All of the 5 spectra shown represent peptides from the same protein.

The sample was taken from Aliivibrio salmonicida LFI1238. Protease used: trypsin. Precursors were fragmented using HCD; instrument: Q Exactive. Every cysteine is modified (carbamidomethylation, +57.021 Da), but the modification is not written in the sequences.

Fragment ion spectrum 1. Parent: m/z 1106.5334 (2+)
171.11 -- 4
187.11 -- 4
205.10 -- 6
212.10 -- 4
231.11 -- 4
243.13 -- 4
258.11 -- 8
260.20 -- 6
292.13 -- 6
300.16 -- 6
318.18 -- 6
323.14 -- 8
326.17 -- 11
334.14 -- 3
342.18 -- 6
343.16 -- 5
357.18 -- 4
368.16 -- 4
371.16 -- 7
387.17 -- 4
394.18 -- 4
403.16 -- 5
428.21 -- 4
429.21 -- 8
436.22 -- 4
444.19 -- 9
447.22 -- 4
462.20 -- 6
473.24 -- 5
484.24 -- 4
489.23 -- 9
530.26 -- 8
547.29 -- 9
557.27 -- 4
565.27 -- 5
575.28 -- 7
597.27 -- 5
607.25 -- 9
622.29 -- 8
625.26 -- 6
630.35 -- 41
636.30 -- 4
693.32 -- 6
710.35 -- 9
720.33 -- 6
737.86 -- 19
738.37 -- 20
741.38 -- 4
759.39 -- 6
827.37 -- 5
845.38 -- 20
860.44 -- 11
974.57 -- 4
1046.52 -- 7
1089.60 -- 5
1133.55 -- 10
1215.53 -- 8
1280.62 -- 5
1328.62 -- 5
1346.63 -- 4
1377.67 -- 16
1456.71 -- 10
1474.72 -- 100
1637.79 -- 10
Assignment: FGIEGAYPPFSWTEPSGELK [almost certain, 99%]
Labelled peaks:
ion	m/z
y2 +LK	260.20
y6	630.35
y7 +E	759.39
y8 +T	860.44
y9 +W	1046.52
y10 +S	1133.55
y11 +F	1280.62
y12 +P	1377.67
y13 +P	1474.72
y13++	737.86
y14 +Y	1637.79
b2 +FG	205.10
b3 +I	318.18
b4 +E	447.22
b6 +GA	575.28
y7-H2O	741.38
y13-H2O	1456.71
b4-H2O	429.21
b6-H2O	557.27
b7-H2O	720.33
a6	547.29
int GI	171.11
int IE	243.13
int EGA	258.11
int GAY	292.13
int GIE	300.16
int PPF	342.18
int GIEG	357.18
int EPSG	371.16
int PSGEL	484.24
y13++ isotope	738.37

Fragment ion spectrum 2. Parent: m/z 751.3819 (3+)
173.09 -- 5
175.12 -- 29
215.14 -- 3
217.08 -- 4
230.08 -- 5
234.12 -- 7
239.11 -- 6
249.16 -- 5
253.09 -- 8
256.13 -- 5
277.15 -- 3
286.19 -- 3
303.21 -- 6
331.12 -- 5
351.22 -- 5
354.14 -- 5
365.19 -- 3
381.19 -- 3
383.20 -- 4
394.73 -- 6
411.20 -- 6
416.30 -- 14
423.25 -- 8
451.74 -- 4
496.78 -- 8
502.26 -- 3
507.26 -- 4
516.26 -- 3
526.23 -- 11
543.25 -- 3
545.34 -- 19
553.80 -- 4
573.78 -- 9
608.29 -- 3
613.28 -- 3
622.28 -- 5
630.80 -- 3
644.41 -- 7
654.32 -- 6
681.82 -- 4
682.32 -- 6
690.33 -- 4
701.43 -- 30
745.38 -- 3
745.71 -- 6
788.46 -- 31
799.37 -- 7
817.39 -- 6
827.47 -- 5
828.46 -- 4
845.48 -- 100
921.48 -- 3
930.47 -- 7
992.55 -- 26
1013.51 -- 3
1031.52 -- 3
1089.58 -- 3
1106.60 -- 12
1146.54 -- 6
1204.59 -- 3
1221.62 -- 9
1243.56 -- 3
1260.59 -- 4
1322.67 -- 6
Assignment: ATTHDKYLTDNFGSGVELKR [almost certain, 99%]
Labelled peaks:
ion	m/z
y1 +R	175.12
y2 +K	303.21
y3 +L	416.30
y4 +E	545.34
y5 +V	644.41
y6 +G	701.43
y6++	351.22
y7 +S	788.46
y7++	394.73
y8 +G	845.48
y8++	423.25
y9 +F	992.55
y9++	496.78
y10 +N	1106.60
y10++	553.80
y11 +D	1221.62
y12 +T	1322.67
y16++	921.48
b2 +AT	173.09
b4 +TH	411.20
b5 +D	526.23
b6 +K	654.32
b7 +Y	817.39
b8 +L	930.47
b9 +T	1031.52
b9++	516.26
b10 +D	1146.54
b10++	573.78
b11 +N	1260.59
b11++	630.80
y2-NH3	286.19
y8-H2O	827.47
y8-NH3	828.46
y11-NH3	1204.59
b3-H2O	256.13
b7-H2O	799.37
b9-H2O	1013.51
b9-H2O++	507.26
b11-NH3	1243.56
b11-NH3++	622.28
a4	383.20
prec-H2O+++	745.38
prec-NH3+++	745.71
int LT	215.14
int TD	217.08
int DN	230.08
int TH	239.11
int YL-CO	249.16
int HD	253.09
int YL	277.15
int TDN	331.12
int THD	354.14
int HDK	381.19

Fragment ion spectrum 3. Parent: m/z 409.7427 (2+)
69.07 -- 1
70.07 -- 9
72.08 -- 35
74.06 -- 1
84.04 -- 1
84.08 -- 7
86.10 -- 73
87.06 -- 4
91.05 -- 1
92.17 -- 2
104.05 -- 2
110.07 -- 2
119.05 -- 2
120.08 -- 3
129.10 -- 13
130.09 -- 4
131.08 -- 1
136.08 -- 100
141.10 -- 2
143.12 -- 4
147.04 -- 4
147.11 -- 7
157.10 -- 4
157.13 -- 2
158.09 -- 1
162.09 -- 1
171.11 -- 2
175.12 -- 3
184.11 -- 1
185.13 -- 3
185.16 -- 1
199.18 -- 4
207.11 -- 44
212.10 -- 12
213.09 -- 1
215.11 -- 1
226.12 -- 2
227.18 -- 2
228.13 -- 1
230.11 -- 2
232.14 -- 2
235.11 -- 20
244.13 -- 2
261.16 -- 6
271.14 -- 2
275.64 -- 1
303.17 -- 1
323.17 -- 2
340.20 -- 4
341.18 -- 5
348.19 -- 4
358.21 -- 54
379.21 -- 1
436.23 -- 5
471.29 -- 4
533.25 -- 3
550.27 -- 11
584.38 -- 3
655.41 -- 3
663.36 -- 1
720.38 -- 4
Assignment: YALIPNK [almost certain, 99%]
Labelled peaks:
ion	m/z
y1 +K	147.11
y2 +N	261.16
y3 +P	358.21
y4 +I	471.29
y5 +L	584.38
y6 +A	655.41
b2 +YA	235.11
b3 +L	348.19
y1-H2O	129.10
y1-NH3	130.09
y2-NH3	244.13
y3-H2O	340.20
y3-NH3	341.18
a2	207.11
int AL-CO	157.13
int PN-CO	184.11
int AL	185.13
int LI-CO	199.18
int PN	212.10
int LI	227.18
immonium P	70.07
immonium K-NH3	84.08
immonium L/I	86.10
immonium N	87.06
immonium Y	136.08
Further peaks fit a co-eluting peptide: VGINGFGR (2+, m/z 410.23): b2 157.10, y1 175.12, y2 232.14, y3 379.21, y4 436.23, y5 550.27, y6 663.36, y7 720.38

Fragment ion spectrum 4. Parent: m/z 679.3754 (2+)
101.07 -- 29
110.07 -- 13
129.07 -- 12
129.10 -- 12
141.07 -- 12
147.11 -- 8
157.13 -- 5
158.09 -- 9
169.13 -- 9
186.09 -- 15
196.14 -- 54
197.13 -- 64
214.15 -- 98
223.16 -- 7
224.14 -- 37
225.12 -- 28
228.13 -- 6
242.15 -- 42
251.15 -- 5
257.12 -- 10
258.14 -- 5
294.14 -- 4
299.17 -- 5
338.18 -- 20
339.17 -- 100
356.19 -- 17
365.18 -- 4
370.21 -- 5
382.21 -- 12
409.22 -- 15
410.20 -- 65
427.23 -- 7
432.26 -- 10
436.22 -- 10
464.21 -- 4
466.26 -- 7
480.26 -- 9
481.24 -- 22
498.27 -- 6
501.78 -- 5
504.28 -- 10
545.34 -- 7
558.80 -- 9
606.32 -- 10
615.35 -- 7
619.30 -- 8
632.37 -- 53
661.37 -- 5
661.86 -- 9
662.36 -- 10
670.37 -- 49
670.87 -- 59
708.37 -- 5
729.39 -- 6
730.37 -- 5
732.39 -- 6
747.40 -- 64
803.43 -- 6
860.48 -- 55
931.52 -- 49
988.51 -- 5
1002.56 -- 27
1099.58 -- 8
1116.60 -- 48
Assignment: QLNAAIDSLREK [almost certain, 99%]
Labelled peaks:
ion	m/z
y1 +K	147.11
y3 +RE	432.26
y4 +L	545.34
y5 +S	632.37
y6 +D	747.40
y7 +I	860.48
y8 +A	931.52
y8++	466.26
y9 +A	1002.56
y9++	501.78
y10 +N	1116.60
y10++	558.80
y11++ +L	615.35
b2 +QL	242.15
b3 +N	356.19
b4 +A	427.23
b5 +A	498.27
b11++	606.32
y1-H2O	129.10
y2-H2O	258.14
y6-H2O	729.39
y6-NH3	730.37
y10-NH3	1099.58
b2-H2O	224.14
b2-NH3	225.12
b3-H2O	338.18
b3-NH3	339.17
b4-H2O	409.22
b4-NH3	410.20
b5-H2O	480.26
b5-NH3	481.24
b7-H2O	708.37
a1	101.07
a2	214.15
prec-H2O++	670.37
prec-NH3++	670.87
int NA-CO	158.09
int NA	186.09
int LN	228.13
int NAA	257.12
int LNA	299.17
int LNAA	370.21

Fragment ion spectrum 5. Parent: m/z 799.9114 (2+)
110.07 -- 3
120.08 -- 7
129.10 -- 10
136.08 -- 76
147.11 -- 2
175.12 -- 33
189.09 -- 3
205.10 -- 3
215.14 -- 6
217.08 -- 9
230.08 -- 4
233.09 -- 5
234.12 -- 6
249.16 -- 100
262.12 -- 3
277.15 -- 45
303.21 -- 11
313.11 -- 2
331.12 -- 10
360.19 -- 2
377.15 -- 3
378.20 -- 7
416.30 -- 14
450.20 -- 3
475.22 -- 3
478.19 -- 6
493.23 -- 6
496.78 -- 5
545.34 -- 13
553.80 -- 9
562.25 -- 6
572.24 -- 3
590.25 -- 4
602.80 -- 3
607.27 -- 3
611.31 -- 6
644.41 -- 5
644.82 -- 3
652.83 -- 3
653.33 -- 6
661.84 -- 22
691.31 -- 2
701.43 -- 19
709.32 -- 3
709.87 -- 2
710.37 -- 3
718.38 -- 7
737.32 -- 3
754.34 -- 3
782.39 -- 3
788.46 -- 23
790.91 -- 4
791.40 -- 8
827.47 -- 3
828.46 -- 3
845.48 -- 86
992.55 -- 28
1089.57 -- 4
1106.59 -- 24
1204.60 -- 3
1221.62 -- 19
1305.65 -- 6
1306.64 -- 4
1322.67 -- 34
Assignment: YLTDNFGSGVELKR [almost certain, 99%]
Labelled peaks:
ion	m/z
y1 +R	175.12
y2 +K	303.21
y3 +L	416.30
y4 +E	545.34
y5 +V	644.41
y6 +G	701.43
y7 +S	788.46
y8 +G	845.48
y9 +F	992.55
y9++	496.78
y10 +N	1106.59
y10++	553.80
y11 +D	1221.62
y11++	611.31
y12 +T	1322.67
y12++	661.84
y13++ +L	718.38
b2 +YL	277.15
b3 +T	378.20
b4 +D	493.23
b5 +N	607.27
b6 +F	754.34
y8-H2O	827.47
y8-NH3	828.46
y10-NH3	1089.57
y11-NH3	1204.60
y11-NH3++	602.80
y12-NH3	1305.65
y12-H2O++	652.83
y12-NH3++	653.33
y13-NH3++	709.87
b3-H2O	360.19
b4-H2O	475.22
b5-NH3	590.25
b6-NH3	737.32
a2	249.16
prec-H2O++	790.91
prec-NH3++	791.40
int TD-CO	189.09
int FG	205.10
int LT	215.14
int TD	217.08
int DN	230.08
int NF-CO	234.12
int NF	262.12
int TDN-H2O	313.11
int TDN	331.12
int DNF	377.15
int TDNF	478.19
immonium F	120.08
immonium Y	136.08
y13-NH3++ isotope	710.37

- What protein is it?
  Arginine/ornithine periplasmic binding protein-dependent transporter (aotJ, B6EH61).

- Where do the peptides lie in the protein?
  FGIEGAYPPFSWTEPSGELK (29-48), YALIPNK (108-114), ATTHDKYLTDNFGSGVELKR (140-159), YLTDNFGSGVELKR (146-159), QLNAAIDSLREK (229-240).

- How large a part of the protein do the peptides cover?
  59 of its 258 residues (23%).